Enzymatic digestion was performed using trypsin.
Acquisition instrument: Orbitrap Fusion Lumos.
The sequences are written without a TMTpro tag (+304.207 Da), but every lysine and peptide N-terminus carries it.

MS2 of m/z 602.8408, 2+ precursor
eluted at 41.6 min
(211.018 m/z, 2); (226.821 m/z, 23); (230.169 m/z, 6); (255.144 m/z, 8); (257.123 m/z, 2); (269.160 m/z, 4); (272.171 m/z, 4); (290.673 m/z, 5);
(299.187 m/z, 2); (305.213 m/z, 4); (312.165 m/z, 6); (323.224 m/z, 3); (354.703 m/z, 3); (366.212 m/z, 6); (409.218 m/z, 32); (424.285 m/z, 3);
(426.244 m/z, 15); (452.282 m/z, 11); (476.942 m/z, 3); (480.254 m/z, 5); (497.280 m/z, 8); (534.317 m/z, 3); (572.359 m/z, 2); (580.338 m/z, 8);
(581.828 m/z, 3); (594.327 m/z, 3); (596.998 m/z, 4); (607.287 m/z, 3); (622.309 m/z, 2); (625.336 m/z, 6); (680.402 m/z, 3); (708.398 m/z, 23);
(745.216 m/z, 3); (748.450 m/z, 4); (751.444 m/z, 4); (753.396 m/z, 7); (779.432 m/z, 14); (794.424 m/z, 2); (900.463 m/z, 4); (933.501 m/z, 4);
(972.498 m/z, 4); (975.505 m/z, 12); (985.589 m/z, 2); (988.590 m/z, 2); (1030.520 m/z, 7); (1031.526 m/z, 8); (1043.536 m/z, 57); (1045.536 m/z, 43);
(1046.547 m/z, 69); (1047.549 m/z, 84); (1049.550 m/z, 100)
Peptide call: FQQAPGPR
Assignment confidence: confident, 99%
Close rivals: n/a
Elemental formula: C48[13C]7H86N14[15N]2O14
Theoretical neutral mass: 1203.6685 Da
Precursor error: -1.2 ppm
Cleavages seen: 5 of 7
Neutral mass: 1203.667 Da
Ion assignments:
272.171 y2
426.244 y4
497.280 y5
625.336 y6
753.396 y7
452.282 b1
580.338 b2
708.398 b3
779.432 b4
933.501 b6
255.144 y2-NH3
312.165 y3-NH3
409.218 y4-NH3
480.254 y5-NH3
424.285 a1
680.402 a3
594.327 parent-NH3 2+
305.213 intact tag